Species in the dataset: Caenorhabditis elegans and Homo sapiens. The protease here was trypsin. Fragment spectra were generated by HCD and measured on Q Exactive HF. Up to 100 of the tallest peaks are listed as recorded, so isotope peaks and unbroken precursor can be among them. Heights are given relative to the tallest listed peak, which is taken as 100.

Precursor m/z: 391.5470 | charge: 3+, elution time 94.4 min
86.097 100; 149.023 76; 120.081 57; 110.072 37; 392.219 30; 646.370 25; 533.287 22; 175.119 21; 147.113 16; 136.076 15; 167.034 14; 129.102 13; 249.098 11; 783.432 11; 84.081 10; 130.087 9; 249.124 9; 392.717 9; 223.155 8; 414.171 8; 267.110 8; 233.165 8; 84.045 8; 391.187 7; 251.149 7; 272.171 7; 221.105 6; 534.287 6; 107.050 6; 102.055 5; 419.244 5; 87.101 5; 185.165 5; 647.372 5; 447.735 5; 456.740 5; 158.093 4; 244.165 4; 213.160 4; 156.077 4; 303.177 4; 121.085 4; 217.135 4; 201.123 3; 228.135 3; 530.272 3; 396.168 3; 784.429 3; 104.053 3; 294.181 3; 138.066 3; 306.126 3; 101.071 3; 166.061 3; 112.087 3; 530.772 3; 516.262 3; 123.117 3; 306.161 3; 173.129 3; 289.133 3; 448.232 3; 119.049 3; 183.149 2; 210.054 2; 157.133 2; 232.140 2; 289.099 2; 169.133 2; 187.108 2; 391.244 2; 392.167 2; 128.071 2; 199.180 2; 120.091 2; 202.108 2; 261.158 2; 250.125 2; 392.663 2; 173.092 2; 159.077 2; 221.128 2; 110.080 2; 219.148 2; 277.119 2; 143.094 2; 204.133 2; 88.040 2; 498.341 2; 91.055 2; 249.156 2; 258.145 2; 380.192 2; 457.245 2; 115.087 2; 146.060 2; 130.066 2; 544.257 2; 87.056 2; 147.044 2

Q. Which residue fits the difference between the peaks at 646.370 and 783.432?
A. Between the peaks lies a gap of 137.062, matching histidine (H), for which the residue mass is 137.059.

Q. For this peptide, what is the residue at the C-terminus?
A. Arginine, symbol R.

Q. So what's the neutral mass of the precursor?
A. 1171.619 Da = 3 × (m/z − 1.00728).

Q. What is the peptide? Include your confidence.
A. IFEHINLMR (99%)

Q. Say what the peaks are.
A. 175.119 = y1, 306.161 = y2, 419.244 = y3, 533.287 = y4, 646.370 = y5, 783.432 = y6, 456.740 = y7++, 530.272 = y8++, 261.158 = b2, 158.093 = y1-NH3, 289.133 = y2-NH3, 516.262 = y4-NH3, 447.735 = y7-H2O++, 233.165 = a2, 223.155 = int(HI-CO), 228.135 = int(IN), 249.098 = int(EH-H2O), 249.124 = int(FE-CO), 251.149 = int(HI), 267.110 = int(EH), 277.119 = int(FE), 380.192 = int(EHI), 84.045 = imm. E-H2O, 86.097 = imm. L/I, 87.056 = imm. N, 102.055 = imm. E, 104.053 = imm. M, 110.072 = imm. H, 112.087 = imm. R-NH3, 120.081 = imm. F, 87.101 = imm. L/I isotope, 121.085 = imm. F isotope, 250.125 = int(FE-CO) isotope, 448.232 = y7-H2O++ isotope, 457.245 = y7++ isotope, 530.772 = y8++ isotope, 534.287 = y4 isotope, 647.372 = y5 isotope, 784.429 = y6 isotope

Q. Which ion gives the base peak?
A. Identity of m/z 86.097: imm. L/I - the immonium ion of leucine or isoleucine.

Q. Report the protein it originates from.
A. Intermediate filament protein ifp-1 (ifp-1, Q09501, Caenorhabditis elegans), residues 161 to 169.

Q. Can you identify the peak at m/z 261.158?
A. Ion b2 is the peak at m/z 261.158: the first 2 residues (IF), charge 1+.